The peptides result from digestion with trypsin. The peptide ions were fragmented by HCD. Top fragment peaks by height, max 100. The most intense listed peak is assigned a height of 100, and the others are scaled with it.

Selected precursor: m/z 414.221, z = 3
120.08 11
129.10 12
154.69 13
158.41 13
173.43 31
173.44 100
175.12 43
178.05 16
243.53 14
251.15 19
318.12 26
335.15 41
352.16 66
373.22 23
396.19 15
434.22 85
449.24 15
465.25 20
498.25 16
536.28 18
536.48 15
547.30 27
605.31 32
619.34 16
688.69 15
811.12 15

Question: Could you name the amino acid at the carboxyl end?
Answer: Arginine (R).

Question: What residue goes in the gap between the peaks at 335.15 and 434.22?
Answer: Observed 99.07, residue mass 99.07, matched to valine (V).

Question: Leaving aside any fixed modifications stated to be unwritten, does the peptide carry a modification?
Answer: Yes. To be listed: carbamidomethylation on C10.

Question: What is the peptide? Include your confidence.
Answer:
* DVHLASALVC(cam)R 0.99

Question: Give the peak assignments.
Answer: 175.12 (y1) | 251.15 (internal-HL) | 318.12 (y2-17) | 335.15 (y2) | 352.16 (b3) | 434.22 (y3) | 465.25 (b4) | 536.28 (b5) | 547.30 (y4) | 605.31 (b6-18)

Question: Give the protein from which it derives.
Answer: Predicted gene, 20816 (Gm20816, Q5FWD4), residues 92 to 102; it is shared, with other genes numbering 6.

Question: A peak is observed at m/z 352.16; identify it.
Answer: m/z 352.16 represents b3, namely the first 3 residues (DVH), charge 1+.

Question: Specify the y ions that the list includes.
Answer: y1, y2, y3 and y4.